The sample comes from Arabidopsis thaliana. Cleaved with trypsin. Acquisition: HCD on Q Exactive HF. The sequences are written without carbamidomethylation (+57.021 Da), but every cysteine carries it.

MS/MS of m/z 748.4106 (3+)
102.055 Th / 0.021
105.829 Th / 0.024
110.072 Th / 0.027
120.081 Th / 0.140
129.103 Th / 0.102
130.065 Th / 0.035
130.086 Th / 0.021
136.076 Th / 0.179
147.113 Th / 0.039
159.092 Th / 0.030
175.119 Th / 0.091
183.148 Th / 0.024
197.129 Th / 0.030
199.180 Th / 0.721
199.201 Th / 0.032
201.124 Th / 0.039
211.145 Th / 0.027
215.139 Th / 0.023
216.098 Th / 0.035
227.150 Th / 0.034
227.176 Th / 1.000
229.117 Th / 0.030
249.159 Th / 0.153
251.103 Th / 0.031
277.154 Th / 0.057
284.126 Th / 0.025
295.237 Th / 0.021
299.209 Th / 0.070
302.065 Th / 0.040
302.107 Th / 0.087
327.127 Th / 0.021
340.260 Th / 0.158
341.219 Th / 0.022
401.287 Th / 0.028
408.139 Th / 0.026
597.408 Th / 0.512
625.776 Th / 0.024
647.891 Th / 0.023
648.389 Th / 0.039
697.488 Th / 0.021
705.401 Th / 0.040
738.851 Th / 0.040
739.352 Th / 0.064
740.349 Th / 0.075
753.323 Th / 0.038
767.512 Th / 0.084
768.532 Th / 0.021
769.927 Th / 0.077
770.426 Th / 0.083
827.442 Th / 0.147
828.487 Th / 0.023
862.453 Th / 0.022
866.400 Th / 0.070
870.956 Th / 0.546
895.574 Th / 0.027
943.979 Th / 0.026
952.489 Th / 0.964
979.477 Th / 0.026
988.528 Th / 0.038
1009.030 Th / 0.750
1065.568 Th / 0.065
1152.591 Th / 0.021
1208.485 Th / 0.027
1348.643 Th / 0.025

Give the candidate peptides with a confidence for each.
LLIYSDEDRGWQAVPVLLR (confidence 0.99)

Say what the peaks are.
227.18 = b2, 952.49 = y16^2, 1009.03 = y17^2, 199.18 = a2, 870.96 = y15^2, 597.41 = y5, 136.08 = imm(Y), 340.26 = b3, 249.16 = internal IY-CO, 827.44 = y14^2, 175.12 = y1, 767.51 = y7, 770.43 = y13^2+i, 769.93 = y13^2, 299.21 = y5^2, 1065.57 = y18^2, 277.15 = internal IY, 705.40 = y12^2, 251.10 = internal YS, 159.09 = imm(W), 197.13 = internal VP, 401.29 = y3, 895.57 = y8, 943.98 = y16-NH3^2, 1348.64 = b11, 647.89 = y11^2, 102.06 = imm(E)

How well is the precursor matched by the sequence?
The theoretical m/z is 748.4109, which gives an error of -0.5 ppm.

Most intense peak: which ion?
The signal at m/z 227.176 is annotated b2: the first 2 residues (LL), charge 1+.

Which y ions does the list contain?
y1, y3, y5, y7, y8, y11, y12, y13, y14, y15, y16, y17 and y18.

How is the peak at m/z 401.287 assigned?
m/z 401.287 is labelled y3, which refers to the last 3 residues (LLR), charge 1+.